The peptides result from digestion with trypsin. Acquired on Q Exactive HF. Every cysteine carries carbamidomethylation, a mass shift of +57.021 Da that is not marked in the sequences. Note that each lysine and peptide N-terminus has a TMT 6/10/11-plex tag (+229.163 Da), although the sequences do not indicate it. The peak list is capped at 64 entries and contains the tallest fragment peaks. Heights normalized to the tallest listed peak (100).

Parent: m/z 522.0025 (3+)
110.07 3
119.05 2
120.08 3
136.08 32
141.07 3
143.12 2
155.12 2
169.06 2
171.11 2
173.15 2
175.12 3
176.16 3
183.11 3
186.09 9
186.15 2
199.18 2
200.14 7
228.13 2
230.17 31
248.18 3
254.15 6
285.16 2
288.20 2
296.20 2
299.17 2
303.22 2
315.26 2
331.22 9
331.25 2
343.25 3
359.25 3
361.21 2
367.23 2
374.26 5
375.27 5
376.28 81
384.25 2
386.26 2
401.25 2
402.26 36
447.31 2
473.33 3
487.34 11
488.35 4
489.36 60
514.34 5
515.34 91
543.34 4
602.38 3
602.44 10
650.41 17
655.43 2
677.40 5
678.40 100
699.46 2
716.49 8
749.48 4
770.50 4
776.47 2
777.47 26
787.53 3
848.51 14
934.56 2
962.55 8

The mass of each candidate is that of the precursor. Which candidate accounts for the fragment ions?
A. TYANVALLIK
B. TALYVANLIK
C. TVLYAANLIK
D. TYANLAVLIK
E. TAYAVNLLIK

Answer: B
Match counts for b and y ions: 5 for A, 12 for B, 9 for C, 5 for D and 6 for E.

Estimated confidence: confident
Ions assigned: 136.08 (immonium Y), 143.12 (internal VA-CO), 171.11 (internal VA), 186.09 (internal AN), 200.14 (internal NL-CO), 228.13 (internal NL), 230.17 (whole tag), 285.16 (internal VAN), 299.17 (internal ANL), 303.22 (a1), 331.22 (b1), 359.25 (y1-NH3), 374.26 (a2), 376.28 (y1), 384.25 (b2-H2O), 402.26 (b2), 487.34 (a3), 489.36 (y2), 515.34 (b3), 602.44 (y3), 650.41 (a4), 678.40 (b4), 699.46 (y4-NH3), 716.49 (y4), 749.48 (a5), 770.50 (y5-NH3), 777.47 (b5), 787.53 (y5), 848.51 (b6), 934.56 (a7), 962.55 (b7)